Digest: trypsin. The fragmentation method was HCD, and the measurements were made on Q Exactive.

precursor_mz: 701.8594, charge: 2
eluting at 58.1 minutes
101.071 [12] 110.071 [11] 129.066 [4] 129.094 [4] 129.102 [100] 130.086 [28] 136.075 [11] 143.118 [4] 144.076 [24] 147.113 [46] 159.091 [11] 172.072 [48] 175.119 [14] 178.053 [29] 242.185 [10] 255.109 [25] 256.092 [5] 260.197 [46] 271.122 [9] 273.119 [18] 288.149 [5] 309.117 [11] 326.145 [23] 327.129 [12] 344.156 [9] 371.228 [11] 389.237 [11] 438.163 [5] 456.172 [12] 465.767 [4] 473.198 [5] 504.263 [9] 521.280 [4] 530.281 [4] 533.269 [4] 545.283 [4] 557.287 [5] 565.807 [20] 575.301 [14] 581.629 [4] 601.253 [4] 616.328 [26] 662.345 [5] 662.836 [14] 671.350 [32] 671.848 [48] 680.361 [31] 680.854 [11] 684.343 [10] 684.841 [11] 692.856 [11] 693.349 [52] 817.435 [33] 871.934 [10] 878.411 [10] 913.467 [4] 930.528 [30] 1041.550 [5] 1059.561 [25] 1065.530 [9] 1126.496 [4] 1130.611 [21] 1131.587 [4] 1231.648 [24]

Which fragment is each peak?
147.113 y1 +K
260.197 y2 +L
389.237 y3 +E
504.263 y4 +D
575.301 y5 +A
817.435 y7 +NK
930.528 y8 +L
465.767 y8²⁺
1059.561 y9 +E
530.281 y9²⁺
1130.611 y10 +A
565.807 y10²⁺
1231.648 y11 +T
616.328 y11²⁺
172.072 b1 +[Carbamyl]-Q
273.119 b2 +T
344.156 b3 +A
473.198 b4 +E
129.102 y1-H2O
130.086 y1-NH3
242.185 y2-H2O
371.228 y3-H2O
557.287 y5-H2O
1041.550 y9-H2O
521.280 y9-H2O²⁺
255.109 b2-H2O
256.092 b2-NH3
326.145 b3-H2O
327.129 b3-NH3
456.172 b4-NH3
1126.496 b10-NH3
144.076 a1
692.856 precursor-H2O²⁺
693.349 precursor-NH3²⁺
101.071 imm Q

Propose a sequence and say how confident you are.
1. [Carbamyl]-QTAELNKADELK (prob. 85%)

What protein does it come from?
Large ribosomal subunit protein uL13 (NEMVEDRAFT_v1g188032, A7SBZ8), residues 179 to 190.

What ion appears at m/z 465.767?
It is y8²⁺ at m/z 465.767: the last 8 residues (LNKADELK), charge 2+.

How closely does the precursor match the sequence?
The m/z calculates to 701.8623, so the error is -4.1 ppm.